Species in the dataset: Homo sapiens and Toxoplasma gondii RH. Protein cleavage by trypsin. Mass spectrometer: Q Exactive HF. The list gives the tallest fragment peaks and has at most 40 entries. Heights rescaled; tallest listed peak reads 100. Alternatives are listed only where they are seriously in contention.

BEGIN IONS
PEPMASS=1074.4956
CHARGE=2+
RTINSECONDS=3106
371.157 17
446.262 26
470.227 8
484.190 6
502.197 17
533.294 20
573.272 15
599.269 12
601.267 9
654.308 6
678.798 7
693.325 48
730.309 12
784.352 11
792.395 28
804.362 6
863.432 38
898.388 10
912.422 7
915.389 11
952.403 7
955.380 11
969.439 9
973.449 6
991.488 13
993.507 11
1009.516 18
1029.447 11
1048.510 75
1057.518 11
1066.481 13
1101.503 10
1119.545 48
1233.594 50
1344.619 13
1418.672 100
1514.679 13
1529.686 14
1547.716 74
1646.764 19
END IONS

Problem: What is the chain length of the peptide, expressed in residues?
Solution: It has 21 residues.

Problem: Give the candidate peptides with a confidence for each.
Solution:
- MPTGDVEGQNAGQAVC[Carbamidomethyl]SPTTK, very high

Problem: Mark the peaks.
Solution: 1418.672 (y14), 1048.510 (y10), 1547.716 (y15), 1233.594 (y12), 1119.545 (y11), 693.325 (y6), 863.432 (y8), 792.395 (y7), 446.262 (y4), 533.294 (y5), 371.157 (int. PTGD), 502.197 (b5), 573.272 (a6), 1344.619 (y13-17), 991.488 (y9), 599.269 (int. PTGDVE), 730.309 (b7), 915.389 (b9), 601.267 (b6), 470.227 (int. PTGDV), 484.190 (b5-18)

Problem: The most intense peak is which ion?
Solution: m/z 1418.672 is due to y14, that is, the last 14 residues (GQNAGQAVCSPTTK), charge 1+.

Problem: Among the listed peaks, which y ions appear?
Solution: y4, y5, y6, y7, y8, y9, y10, y11, y12, y14 and y15.